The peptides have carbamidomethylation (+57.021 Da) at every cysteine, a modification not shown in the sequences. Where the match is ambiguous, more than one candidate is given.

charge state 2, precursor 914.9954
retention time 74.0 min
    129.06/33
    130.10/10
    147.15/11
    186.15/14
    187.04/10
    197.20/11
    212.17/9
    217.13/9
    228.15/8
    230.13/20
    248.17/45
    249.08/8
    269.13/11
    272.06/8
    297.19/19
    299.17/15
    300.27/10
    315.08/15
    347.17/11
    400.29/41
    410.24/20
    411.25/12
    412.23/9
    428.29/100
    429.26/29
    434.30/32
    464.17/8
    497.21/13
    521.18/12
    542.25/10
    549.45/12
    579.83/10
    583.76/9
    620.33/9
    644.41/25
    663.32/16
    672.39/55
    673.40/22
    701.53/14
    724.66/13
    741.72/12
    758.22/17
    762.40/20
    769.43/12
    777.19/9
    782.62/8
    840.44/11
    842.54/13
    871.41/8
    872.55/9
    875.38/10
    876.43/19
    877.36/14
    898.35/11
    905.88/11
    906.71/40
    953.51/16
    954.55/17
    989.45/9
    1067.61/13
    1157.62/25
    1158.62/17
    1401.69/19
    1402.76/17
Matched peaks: 129.06 (y1-H2O) | 147.15 (y1) | 186.15 (b2) | 230.13 (y2-H2O) | 248.17 (y2) | 297.19 (b3-H2O) | 315.08 (b3) | 347.17 (y3) | 400.29 (a4) | 410.24 (b4-H2O) | 428.29 (b4) | 429.26 (b4 iso1) | 434.30 (y4) | 644.41 (a6) | 663.32 (y6) | 672.39 (b6) | 673.40 (b6 iso1) | 701.53 (y13²⁺) | 762.40 (y7) | 769.43 (b7) | 840.44 (b8) | 876.43 (y8) | 905.88 (p-H2O²⁺) | 953.51 (b9) | 989.45 (y9) | 1067.61 (b10) | 1157.62 (y11) | 1158.62 (y11 iso1) | 1401.69 (y13) | 1402.76 (y13 iso1)
Matches:
1. KGELPFPAINVNDSVTK	almost certain
Modifications: none
Mass error: +1.7 ppm
Intensity explained: 64%
Bond coverage: 13 of 16
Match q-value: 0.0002
From protein: Adenosylhomocysteinase (ahcY, A0ABU5LNU6)

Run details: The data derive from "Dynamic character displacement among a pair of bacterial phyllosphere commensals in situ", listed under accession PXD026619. Organisms in this study: Rhizobium sp. Leaf68 and Sphingomonas sp. Leaf257. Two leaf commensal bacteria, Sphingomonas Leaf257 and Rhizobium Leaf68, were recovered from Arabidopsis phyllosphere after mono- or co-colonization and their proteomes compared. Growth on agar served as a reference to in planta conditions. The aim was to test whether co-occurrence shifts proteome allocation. Protease used: trypsin. The spectra come from Orbitrap Fusion, and fragmentation was by HCD. Low-resolution MS/MS; allow 0.5 m/z on fragment masses.